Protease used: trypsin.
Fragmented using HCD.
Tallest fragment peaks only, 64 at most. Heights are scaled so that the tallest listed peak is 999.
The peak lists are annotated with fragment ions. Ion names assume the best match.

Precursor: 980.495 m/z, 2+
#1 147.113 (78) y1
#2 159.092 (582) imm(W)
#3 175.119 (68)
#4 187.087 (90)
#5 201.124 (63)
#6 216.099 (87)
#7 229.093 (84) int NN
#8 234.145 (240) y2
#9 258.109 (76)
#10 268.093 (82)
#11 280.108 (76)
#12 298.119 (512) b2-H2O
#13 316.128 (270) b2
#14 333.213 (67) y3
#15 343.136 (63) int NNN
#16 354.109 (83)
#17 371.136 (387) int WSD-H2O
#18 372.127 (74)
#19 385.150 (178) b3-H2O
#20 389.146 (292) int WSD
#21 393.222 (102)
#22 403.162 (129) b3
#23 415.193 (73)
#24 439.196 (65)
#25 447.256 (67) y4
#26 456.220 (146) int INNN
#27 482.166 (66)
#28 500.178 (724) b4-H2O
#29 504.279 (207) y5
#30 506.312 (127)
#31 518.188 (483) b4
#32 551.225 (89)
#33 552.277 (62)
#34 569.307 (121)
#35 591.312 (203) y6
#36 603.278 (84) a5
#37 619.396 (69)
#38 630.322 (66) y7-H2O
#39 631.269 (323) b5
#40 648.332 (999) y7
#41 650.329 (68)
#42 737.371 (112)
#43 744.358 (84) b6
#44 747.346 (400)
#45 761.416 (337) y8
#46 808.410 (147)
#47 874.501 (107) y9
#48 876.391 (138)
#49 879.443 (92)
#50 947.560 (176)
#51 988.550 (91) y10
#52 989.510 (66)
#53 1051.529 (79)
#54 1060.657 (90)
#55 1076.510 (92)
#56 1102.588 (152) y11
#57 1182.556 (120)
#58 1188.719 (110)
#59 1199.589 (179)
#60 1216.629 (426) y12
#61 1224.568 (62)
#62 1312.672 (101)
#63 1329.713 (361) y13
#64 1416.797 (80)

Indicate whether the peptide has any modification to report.
Yes, this peptide has acetylation on the N-terminus.

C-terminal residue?
Lysine, K.

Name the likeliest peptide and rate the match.
(ac)-SWSDIINNNLIGSGNVSK (prob. 99%)

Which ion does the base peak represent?
The peak at m/z 648.332 is assigned to y7, which represents the last 7 residues (GSGNVSK), charge 1+.

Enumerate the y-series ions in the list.
y1, y2, y3, y4, y5, y6, y7, y8, y9, y10, y11, y12 and y13.

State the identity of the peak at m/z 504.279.
The ion observed at m/z 504.279 is y5. It represents the last 5 residues (GNVSK), charge 1+.